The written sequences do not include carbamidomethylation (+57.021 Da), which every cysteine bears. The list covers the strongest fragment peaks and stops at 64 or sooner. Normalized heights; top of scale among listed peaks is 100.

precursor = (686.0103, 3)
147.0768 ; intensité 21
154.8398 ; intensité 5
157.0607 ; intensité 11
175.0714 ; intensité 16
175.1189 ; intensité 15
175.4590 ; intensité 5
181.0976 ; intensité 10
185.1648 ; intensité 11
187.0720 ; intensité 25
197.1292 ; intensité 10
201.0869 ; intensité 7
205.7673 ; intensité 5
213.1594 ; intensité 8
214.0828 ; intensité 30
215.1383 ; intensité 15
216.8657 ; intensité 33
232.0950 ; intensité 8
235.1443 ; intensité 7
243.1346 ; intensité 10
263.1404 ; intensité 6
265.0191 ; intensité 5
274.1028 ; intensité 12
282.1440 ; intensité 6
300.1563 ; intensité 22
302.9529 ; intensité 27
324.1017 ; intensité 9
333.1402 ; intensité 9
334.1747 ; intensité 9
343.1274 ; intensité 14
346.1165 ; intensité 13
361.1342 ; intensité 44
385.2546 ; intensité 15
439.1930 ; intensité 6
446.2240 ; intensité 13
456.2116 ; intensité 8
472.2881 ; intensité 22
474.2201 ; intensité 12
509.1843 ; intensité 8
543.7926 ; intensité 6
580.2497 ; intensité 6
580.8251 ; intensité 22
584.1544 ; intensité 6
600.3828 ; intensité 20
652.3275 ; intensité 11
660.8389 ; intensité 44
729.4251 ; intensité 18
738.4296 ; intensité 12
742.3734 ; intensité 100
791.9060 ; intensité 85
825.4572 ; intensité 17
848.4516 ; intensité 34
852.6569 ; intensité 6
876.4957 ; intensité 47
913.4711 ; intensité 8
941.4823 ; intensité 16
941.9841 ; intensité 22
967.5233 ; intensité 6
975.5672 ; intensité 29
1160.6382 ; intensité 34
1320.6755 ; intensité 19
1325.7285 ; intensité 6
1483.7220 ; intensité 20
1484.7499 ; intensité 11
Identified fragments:
mz,ion
147.0768,a2
157.0607,b2-H2O
175.0714,b2
175.1189,y1
185.1648,internal IV-CO
187.0720,internal GE
213.1594,internal IV
214.0828,b3-H2O
215.1383,internal EI-CO
232.0950,b3
235.1443,internal VY-CO
243.1346,internal EI
263.1404,internal VY
274.1028,internal SGE
282.1440,internal GEI-H2O
300.1563,internal GEI
324.1017,internal YC
333.1402,a4
343.1274,b4-H2O
346.1165,internal CGQ
361.1342,b4
385.2546,y3
446.2240,a5
456.2116,b5-H2O
472.2881,y4
474.2201,b5
509.1843,internal YCGQ
580.8251,y10(2+)
600.3828,y5
652.3275,y11-NH3(2+)
660.8389,y11(2+)
729.4251,y6
742.3734,y12(2+)
791.9060,y13(2+)
848.4516,y14(2+)
876.4957,y7
941.4823,y16(2+)
941.9841,y16(2+) iso1
975.5672,y8
1160.6382,y10
1320.6755,y11
1483.7220,y12
Proposed peptide: SSGEIVYCGQVFEKSPLR
Estimated probability: 99%
Error: -0.2 ppm | Share of listed intensity explained: 82% | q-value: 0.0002 | From protein: Large ribosomal subunit protein eL20 (RPL18A, Q02543) | Position in protein: 57-74 | Order taken from the database: G9-Q10, P16-L17

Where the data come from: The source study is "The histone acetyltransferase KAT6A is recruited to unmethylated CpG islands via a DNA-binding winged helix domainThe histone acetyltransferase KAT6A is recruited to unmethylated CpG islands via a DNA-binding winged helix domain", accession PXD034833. Sample species: Homo sapiens. Affinity purification–mass spectrometry to identify interaction partners of the histone acetyltransferase KAT6A. FLAG-HA-tagged wild-type KAT6A, a winged helix WH1 KQ-AA DNA-binding mutant and a FLAG-HA-GFP control were stably expressed in HEK293 cells and immunoprecipitated, in biological triplicates. Proteins were digested with trypsin. The instrument was Q Exactive HF, and the fragmentation method was HCD.